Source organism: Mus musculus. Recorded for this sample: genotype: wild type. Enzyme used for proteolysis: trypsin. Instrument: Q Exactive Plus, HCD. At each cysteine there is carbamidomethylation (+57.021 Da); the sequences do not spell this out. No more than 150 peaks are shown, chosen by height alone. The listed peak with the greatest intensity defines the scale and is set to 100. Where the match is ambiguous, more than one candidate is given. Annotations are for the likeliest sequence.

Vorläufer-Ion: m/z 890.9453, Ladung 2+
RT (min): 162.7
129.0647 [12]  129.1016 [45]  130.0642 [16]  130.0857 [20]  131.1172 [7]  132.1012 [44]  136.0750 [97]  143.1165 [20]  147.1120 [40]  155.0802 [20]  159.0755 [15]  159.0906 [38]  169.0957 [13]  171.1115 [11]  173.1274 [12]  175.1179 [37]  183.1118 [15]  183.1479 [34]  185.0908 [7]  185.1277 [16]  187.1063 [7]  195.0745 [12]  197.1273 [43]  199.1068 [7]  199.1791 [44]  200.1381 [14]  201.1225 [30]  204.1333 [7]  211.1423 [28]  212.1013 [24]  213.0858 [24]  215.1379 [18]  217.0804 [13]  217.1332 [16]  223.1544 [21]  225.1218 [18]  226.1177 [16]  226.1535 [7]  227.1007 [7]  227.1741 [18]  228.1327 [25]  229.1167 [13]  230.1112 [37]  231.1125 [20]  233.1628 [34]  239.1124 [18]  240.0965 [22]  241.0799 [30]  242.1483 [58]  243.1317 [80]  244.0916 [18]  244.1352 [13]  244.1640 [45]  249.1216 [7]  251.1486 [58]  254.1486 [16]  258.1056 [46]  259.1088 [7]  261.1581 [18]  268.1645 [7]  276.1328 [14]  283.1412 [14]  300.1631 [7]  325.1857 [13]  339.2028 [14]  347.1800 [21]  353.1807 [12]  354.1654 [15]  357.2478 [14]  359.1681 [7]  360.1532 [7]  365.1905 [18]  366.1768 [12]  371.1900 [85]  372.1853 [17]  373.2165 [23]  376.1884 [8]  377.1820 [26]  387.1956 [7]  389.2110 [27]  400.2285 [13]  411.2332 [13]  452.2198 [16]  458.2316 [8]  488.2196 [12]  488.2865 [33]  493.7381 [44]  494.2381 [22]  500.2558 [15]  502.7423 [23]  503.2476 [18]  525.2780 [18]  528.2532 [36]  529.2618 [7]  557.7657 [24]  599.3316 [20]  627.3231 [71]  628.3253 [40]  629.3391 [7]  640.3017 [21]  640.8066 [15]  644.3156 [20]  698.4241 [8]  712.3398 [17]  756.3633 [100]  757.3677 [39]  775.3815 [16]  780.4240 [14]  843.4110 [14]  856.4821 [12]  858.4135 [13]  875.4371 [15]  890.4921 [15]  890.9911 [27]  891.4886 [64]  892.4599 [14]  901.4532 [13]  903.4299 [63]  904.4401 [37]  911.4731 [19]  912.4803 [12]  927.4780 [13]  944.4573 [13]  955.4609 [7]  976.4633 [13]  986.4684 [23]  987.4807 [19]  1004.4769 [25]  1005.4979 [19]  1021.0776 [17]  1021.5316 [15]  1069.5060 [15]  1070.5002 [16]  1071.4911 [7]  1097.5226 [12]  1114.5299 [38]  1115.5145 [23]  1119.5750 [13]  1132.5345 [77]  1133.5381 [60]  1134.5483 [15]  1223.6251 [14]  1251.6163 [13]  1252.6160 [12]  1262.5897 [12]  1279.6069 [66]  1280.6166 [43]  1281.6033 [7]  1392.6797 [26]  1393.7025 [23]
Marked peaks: y1 +L (132.1012), b2 +HL (251.1486), b3 +N (365.1905), b4 +Y (528.2532), b5 +V (627.3231), b6 +E (756.3633), b7 +F (903.4299), b7^2 (452.2198), b8 +T (1004.4769), b8^2 (502.7423), b9 +Q (1132.5345), b10 +F (1279.6069), b10^2 (640.3017), b11 +L (1392.6797), y2-H2O (243.1317), y3-H2O (371.1900), b3-H2O (347.1800), b8-H2O (986.4684), b8-H2O^2 (493.7381), b9-H2O (1114.5299), b9-NH3 (1115.5145), b9-H2O^2 (557.7657), a2 (223.1544), a4 (500.2558), a7 (875.4371), internal LN-CO (200.1381), internal VE-CO (201.1225), internal TQ-H2O (212.1013), internal LN (228.1327), internal VE (229.1167), internal TQ (230.1112), internal FT-H2O (231.1125), internal FL-CO (233.1628), internal QE-H2O (240.0965), internal LQ (242.1483), internal FT (249.1216), internal QE (258.1056), internal FL (261.1581), internal QF (276.1328), internal NYV (377.1820), immonium Y (136.0750), y2-H2O M+1 (244.1352), internal QE M+1 (259.1088), b8-H2O^2 M+1 (494.2381), b8^2 M+1 (503.2476), b4 M+1 (529.2618), b5 M+1 (628.3253), b10^2 M+1 (640.8066), b6 M+1 (757.3677), b7 M+1 (904.4401), b9 M+1 (1133.5381), b9 M+2 (1134.5483), b10 M+1 (1280.6166)
Peptide candidates:
1. HLNYVEFTQFLQEL	confident
Mods: none | Formula: C84H121N19O24 | Calculated monoisotopic mass: 1779.8832 Da | Precursor error: -4.0 ppm | Explained intensity: 53% | From protein: Electrogenic aspartate/glutamate antiporter SLC25A12, mitochondrial (Slc25a12, Q8BH59) | Taxon: Mus musculus | Residues whose order the peaks leave open: H1-L2, Q12-E13